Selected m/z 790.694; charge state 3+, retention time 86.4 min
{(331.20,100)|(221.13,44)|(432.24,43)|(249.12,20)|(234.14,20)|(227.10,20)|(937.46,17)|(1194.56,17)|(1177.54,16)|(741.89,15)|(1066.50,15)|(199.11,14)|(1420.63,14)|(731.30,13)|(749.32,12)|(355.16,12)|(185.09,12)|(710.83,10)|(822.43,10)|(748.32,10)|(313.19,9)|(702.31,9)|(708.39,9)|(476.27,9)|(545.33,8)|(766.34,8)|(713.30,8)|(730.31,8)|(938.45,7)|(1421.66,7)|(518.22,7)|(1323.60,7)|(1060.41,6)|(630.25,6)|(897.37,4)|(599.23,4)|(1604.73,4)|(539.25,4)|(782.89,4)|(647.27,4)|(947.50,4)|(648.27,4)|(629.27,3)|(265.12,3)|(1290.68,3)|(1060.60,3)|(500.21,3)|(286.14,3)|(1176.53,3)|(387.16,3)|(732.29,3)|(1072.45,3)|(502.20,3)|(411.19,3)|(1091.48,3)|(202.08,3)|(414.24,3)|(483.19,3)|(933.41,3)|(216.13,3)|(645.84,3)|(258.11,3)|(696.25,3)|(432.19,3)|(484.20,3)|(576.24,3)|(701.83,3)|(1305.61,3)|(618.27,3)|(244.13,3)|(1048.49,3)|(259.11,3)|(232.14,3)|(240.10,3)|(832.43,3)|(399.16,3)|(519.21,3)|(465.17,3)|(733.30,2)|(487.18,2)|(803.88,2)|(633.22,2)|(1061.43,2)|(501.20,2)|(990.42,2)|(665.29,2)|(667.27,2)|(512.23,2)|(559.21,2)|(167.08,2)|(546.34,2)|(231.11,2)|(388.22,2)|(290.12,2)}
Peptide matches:
1. TFSNSGATPSPEQEDNYLTPSK	secure
Formula: C101H152N26O40
Share of listed intensity explained: 73%
Cleavages seen: 14 of 21
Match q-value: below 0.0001
Protein: Arrestin-related trafficking adapter 6 (ALY1, P36117)
Stretches of unproven order: T1-F2, S3-A7, P9-S10, S21-K22
Marked peaks:
y(2) 234.14
y(3) 331.20
y(4) 432.24
y(5) 545.33
y(6) 708.39
y(7) 822.43
y(8) 937.46
y(9) 1066.50
y(10) 1194.56
y(11) 1323.60
y(12) 1420.63
y(12)++ 710.83
y(14) 1604.73
b(2) 249.12
b(7) 665.29
b(8) 766.34
b(12) 1176.53
y(2)-H2O 216.13
y(3)-H2O 313.19
y(4)-H2O 414.24
y(9)-H2O 1048.49
y(10)-NH3 1177.54
y(11)-H2O 1305.61
y(12)-H2O++ 701.83
y(12)-NH3++ 702.31
b(2)-H2O 231.11
b(4)-H2O 432.19
b(5)-H2O 519.21
b(6)-H2O 576.24
b(7)-H2O 647.27
b(7)-NH3 648.27
b(8)-H2O 748.32
b(8)-NH3 749.32
a(2) 221.13
internal PS-H2O 167.08
internal PS 185.09
internal TP 199.11
internal SN 202.08
internal PE 227.10
internal EQ-H2O 240.10
internal EQ 258.11
internal TPS 286.14
internal PEQ 355.16
internal PSPE 411.19
internal PEQE 484.20
internal PSPEQ 539.25
internal PEQED 599.23

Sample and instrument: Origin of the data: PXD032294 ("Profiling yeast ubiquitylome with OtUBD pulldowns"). Sampled organism(s): Saccharomyces cerevisiae. Conditions of this sample: material: whole cell lysate, affinity pulldown eluate; medium: YPD; time: mid-exponential phase. Digest: trypsin. Measurements were performed with Q Exactive as the instrument.